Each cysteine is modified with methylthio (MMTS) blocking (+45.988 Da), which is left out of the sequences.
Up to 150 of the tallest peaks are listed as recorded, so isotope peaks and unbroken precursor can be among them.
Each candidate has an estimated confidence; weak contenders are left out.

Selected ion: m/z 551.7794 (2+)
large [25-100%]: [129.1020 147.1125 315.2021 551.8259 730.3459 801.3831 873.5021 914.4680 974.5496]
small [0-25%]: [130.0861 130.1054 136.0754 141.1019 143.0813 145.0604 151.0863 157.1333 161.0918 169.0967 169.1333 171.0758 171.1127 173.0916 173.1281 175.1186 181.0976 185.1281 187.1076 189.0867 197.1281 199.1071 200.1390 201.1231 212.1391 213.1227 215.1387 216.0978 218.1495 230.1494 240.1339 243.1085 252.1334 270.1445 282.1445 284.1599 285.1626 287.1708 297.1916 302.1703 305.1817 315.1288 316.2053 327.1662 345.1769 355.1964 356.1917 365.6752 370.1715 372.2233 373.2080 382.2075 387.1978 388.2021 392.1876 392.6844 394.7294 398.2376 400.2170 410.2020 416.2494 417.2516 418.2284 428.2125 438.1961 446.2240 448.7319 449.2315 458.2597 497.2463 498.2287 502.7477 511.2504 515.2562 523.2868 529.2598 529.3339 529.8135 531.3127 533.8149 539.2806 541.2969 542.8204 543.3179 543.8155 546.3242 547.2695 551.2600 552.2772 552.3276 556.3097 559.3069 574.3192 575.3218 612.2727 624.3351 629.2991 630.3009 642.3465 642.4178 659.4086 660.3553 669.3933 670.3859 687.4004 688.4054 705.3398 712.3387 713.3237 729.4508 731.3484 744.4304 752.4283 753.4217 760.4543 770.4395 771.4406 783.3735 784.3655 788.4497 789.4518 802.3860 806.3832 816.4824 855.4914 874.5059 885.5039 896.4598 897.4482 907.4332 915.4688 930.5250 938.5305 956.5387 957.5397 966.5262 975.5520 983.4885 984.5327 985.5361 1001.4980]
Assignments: 161.0918 = a(2)+, 171.0758 = b(2)-H2O+, 175.1186 = y(1)+, 189.0867 = b(2)+, 284.1599 = b(3)-H2O+, 285.1626 = b(3)-H2O+ M+1, 302.1703 = b(3)+, 355.1964 = b(4)-H2O+, 365.6752 = y(6)++, 370.1715 = y(3)-NH3+, 373.2080 = b(4)+, 387.1978 = y(3)+, 388.2021 = y(3)+ M+1, 392.1876 = y(7)-H2O++, 392.6844 = y(7)-NH3++, 400.2170 = internal-LATN, 448.7319 = y(8)-H2O++, 449.2315 = y(8)-H2O++ M+1, 497.2463 = y(4)-H2O+, 498.2287 = y(4)-NH3+, 515.2562 = y(4)+, 612.2727 = y(5)-NH3+, 629.2991 = y(5)+, 630.3009 = y(5)+ M+1, 712.3387 = y(6)-H2O+, 713.3237 = y(6)-NH3+, 730.3459 = y(6)+, 731.3484 = y(6)+ M+1, 783.3735 = y(7)-H2O+, 801.3831 = y(7)+, 802.3860 = y(7)+ M+1, 896.4598 = y(8)-H2O+, 897.4482 = y(8)-NH3+, 914.4680 = y(8)+, 915.4688 = y(8)+ M+1, 983.4885 = y(9)-H2O+, 1001.4980 = y(9)+
Peptide: TSLATNQPDR, firm
Modifications: none
Chemical formula: C44H75N15O18
Calculated monoisotopic mass: 1101.5415 Da
Error: +2.5 ppm
Intensity explained: 34%
Bonds covered: 8 of 9
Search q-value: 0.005
Observed mass: 1101.544 Da
Probably co-isolated: KTGSSLITPAK, 2+, precursor 551.83. Ions: 147.1125 = y(1)+, 218.1495 = y(2)+, 230.1494 = b(2)+, 287.1708 = b(3)+, 315.2021 = y(3)+, 416.2494 = y(4)+, 529.3339 = y(5)+, 574.3192 = b(6)+, 642.4178 = y(6)+, 687.4004 = b(7)+, 729.4508 = y(7)+, 788.4497 = b(8)+, 816.4824 = y(8)+, 873.5021 = y(9)+, 885.5039 = b(9)+, 956.5387 = b(10)+, 974.5496 = y(10)+

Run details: Material from Marchantia polymorpha was analysed. Protein cleavage by trypsin. Instrument: Orbitrap Exploris 480; fragmentation: HCD.